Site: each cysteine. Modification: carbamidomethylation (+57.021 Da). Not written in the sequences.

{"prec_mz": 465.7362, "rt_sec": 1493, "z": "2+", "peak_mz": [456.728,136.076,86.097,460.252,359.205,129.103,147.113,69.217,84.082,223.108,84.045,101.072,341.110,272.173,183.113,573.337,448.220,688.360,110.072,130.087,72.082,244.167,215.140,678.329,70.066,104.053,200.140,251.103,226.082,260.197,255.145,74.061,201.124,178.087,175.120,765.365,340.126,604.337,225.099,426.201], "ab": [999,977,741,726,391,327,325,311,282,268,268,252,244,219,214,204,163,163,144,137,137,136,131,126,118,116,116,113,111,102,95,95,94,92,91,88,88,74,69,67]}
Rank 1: QNDLTSPR 0.99
Mods: none | Elemental formula: C37H63N13O15 | Monoisotopic mass: 929.4567 Da | Error: +1.3 ppm | Share of listed intensity explained: 53% | Bonds covered: 6 of 7 | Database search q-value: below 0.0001 | From protein: AFG1-like ATPase (Afg1l, Q3V384) | Residues: 318-325 | Residues the ladder does not order: Q1-N2
Annotation: 175.120 y1 +R; 272.173 y2 +P; 359.205 y3 +S; 460.252 y4 +T; 573.337 y5 +L; 688.360 y6 +D; 255.145 y2-NH3; 225.099 b2-H2O; 226.082 b2-NH3; 340.126 b3-H2O; 341.110 b3-NH3; 101.072 a1; 456.728 precursor-H2O++; 215.140 internal LT; 70.066 Imm-P; 74.061 Imm-T; 84.045 Imm-Q-NH3; 86.097 Imm-L/I

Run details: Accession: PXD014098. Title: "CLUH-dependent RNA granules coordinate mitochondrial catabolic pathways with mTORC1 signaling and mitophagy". The sample was sourced from Mus musculus. Sample conditions: material: primary hepatocytes; genotype: liver-specific Cluh knockout. Digestion was done with trypsin. Data were collected with HCD fragmentation on Q Exactive.